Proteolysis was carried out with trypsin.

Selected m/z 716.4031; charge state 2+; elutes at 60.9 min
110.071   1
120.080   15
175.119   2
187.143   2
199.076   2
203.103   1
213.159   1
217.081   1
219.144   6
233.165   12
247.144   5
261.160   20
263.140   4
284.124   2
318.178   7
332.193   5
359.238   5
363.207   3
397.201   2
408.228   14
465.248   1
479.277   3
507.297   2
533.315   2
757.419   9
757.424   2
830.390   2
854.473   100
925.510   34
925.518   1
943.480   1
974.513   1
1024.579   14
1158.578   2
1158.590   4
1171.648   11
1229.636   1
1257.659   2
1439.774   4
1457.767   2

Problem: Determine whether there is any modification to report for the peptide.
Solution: No modifications to list.

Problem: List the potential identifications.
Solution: FLFVAPPSVDALR [confident]

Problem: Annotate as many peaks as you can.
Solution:
120.080 → F immonium
175.119 → y1
233.165 → a2
247.144 → int(FV)
261.160 → b2
359.238 → y3
408.228 → b3
507.297 → b4
757.419 → y7
854.473 → y8
925.510 → y9
1024.579 → y10
1171.648 → y11

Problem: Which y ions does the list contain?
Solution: y1, y3, y7, y8, y9, y10 and y11.